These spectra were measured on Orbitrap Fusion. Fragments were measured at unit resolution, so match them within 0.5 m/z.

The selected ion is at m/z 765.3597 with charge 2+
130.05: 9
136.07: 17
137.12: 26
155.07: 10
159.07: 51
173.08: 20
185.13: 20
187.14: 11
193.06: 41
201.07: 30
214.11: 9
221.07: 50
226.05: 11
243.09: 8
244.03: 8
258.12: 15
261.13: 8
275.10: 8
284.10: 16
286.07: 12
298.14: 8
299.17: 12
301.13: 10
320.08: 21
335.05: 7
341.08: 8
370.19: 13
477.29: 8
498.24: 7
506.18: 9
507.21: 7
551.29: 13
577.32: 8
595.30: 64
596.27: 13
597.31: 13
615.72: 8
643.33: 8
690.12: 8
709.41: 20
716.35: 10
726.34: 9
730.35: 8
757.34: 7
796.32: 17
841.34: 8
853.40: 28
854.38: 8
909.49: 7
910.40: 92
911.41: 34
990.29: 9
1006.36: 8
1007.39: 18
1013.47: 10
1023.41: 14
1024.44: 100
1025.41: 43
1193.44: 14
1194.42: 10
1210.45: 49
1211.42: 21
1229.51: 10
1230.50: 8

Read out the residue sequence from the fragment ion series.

The precursor is at m/z 765.3597, its charge is 2+, and its neutral mass is 1528.705 Da.

The y-ion series, read from the C-terminus, with a start of 19.018 (water plus a proton):
y ion 185.13: +166.11 = an unassigned stretch
y ion 299.17: +114.04 = N
y ion 370.19: +71.02 = A
y ion 498.24: +128.05 = K/Q
y ion 595.30: +97.06 = P
y ion 709.41: +114.11 = N
y ion 796.32: +86.91 = S
y ion 853.40: +57.08 = G
y ion 910.40: +57.00 = G
y ion 1024.44: +114.04 = N
y ion 1210.45: +186.01 = W
Gap between the last y ion and the whole peptide (MH+): 319.26 = a mass that would fit R + Y

Stepping through the b ions from the N-terminus, beginning from a proton (1.007):
b2 221.07: +220.06 = a mass that would fit G + Y
b3 320.08: +99.01 = V
b4 506.18: +186.10 = W

So far the sequence reads <220.06>VWNGGSNP(K/Q)AN<166.11>, with masses in place of the unread parts.

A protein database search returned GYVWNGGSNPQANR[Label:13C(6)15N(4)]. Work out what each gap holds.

The gap of 220.06 is GY, calculated 220.085.
The gap of 166.11 is R[Label:13C(6)15N(4)], calculated 166.109.
Whole peptide: calculated 1528.705 Da, measured 1528.705.

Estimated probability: 99%
Fragment annotation: immonium Y 136.07; immonium W 159.07; y1 185.13; a2 193.06; b2 221.07; y2 299.17; b3 320.08; y3 370.19; y4 498.24; b4 506.18; y5-H2O 577.32; y5 595.30; y5 isotope 596.27; y6 709.41; b7-H2O 716.35; y7 796.32; y8 853.40; y8 isotope 854.38; y9 910.40; y9 isotope 911.41; y10-NH3 1007.39; y10 1024.44; y10 isotope 1025.41; y11 1210.45; y11 isotope 1211.42